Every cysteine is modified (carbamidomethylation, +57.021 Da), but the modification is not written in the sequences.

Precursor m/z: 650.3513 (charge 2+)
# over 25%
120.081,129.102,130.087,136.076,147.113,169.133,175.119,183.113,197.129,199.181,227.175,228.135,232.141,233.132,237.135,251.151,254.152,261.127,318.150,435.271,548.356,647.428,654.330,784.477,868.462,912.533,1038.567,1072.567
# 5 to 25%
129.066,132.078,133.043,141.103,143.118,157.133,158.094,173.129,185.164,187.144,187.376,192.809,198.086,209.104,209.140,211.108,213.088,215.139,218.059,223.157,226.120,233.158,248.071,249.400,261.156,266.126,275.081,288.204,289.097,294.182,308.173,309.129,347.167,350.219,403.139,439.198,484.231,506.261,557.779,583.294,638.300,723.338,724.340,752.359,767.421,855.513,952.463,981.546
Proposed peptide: LNCGAHVIFLR
Estimated confidence: secure
PTMs: only the fixed ones
Precursor error: -2.9 ppm
Matched intensity: 30%
Cleavages seen: 9 of 10
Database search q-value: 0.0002
Protein: tRNA pseudouridine synthase B (truB, B4F2C1)
Organism: Proteus mirabilis
Measured neutral mass: 1298.688 Da
Order taken from the database: L1-N2
Interpreted peaks: 120.081 = F immonium, 133.043 = C(cam) immonium, 158.094 = y1-NH3+, 175.119 = y1+, 211.108 = b2-NH3+, 228.135 = b2+, 266.126 = GAH internal, 288.204 = y2+, 289.097 = CGA internal, 308.173 = AHV internal, 350.219 = HVI internal, 403.139 = NCGA internal, 435.271 = y3+, 548.356 = y4+, 647.428 = y5+, 752.359 = b7+, 784.477 = y6+, 855.513 = y7+, 912.533 = y8+, 1072.567 = y9+

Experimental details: The study's record names Candida albicans and Proteus mirabilis HI4320. Sample details: strain: HI4320; medium: KBM cell culture medium; treatment: none (unconditioned medium); time: 5 h. Peptides were generated by digestion with trypsin. The peptides were measured on Q Exactive HF.